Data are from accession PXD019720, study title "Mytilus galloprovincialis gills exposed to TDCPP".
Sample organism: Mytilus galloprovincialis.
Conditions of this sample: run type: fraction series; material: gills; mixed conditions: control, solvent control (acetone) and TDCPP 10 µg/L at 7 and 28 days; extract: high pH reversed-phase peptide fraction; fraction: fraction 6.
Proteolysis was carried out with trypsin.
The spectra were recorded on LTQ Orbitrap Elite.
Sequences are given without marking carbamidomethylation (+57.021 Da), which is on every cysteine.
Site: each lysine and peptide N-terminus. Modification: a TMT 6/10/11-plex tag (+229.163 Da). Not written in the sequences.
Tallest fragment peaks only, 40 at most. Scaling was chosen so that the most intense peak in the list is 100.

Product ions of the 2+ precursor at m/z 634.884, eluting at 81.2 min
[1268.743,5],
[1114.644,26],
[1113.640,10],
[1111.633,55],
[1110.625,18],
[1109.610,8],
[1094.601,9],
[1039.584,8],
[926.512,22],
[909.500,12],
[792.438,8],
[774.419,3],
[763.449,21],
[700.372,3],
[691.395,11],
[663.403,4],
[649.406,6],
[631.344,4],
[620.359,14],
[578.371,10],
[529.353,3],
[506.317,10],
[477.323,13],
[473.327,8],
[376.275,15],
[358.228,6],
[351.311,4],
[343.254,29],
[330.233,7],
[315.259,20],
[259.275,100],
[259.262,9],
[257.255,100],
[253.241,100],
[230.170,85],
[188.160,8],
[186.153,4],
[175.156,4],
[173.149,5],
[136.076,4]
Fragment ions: 376.28 is y1; 477.32 is y2; 578.37 is y3; 649.41 is y4; 763.45 is y5; 926.51 is y6; 343.25 is b1; 506.32 is b2; 620.36 is b3; 691.40 is b4; 792.44 is b5; 315.26 is a1; 663.40 is a4; 136.08 is imm. Y; 230.17 is cleaved tag
Top hit: LYNATTK (almost certain)
Taxon: Mytilus galloprovincialis | Stretches of unproven order: none